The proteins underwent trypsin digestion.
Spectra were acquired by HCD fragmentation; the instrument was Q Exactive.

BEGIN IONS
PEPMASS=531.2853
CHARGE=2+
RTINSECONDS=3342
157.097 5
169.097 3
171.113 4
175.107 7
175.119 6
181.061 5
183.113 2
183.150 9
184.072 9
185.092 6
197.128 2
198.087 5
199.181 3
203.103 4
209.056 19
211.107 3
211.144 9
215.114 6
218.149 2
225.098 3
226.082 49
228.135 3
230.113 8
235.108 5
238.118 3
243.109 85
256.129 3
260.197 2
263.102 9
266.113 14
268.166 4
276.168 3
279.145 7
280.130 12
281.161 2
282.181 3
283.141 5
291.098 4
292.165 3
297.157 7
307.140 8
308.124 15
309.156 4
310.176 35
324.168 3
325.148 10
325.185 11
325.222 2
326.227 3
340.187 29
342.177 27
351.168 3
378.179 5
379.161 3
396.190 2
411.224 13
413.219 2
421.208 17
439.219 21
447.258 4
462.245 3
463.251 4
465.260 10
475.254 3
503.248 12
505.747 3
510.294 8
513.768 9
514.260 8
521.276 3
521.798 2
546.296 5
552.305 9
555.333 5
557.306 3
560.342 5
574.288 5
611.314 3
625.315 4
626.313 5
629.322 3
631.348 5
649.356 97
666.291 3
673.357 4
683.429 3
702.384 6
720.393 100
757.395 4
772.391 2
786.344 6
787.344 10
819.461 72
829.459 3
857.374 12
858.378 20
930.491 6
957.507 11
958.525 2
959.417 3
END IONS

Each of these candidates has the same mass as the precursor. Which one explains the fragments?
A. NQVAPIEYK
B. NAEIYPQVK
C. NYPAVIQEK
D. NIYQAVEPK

Option A. Matching the b and y ions to the spectrum gives 9 for A, 0 for B, 0 for C and 1 for D.

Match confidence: 0.99
Peaks accounted for: 310.176 = y2, 439.219 = y3, 552.305 = y4, 649.356 = y5, 325.185 = y5^2, 720.393 = y6, 819.461 = y7, 243.109 = b2, 342.177 = b3, 292.165 = y2-18, 421.208 = y3-18, 631.348 = y5-18, 702.384 = y6-18, 930.491 = y8-17, 465.260 = y8-18^2, 225.098 = b2-18, 226.082 = b2-17, 324.168 = b3-18, 325.148 = b3-17, 396.190 = b4-17, 215.114 = a2, 169.097 = AP internal, 171.113 = VA internal, 183.150 = PI-28 internal, 211.144 = PI internal, 228.135 = QV internal, 268.166 = VAP internal, 282.181 = API internal, 340.187 = PIE internal, 411.224 = APIE internal, 503.248 = PIEY internal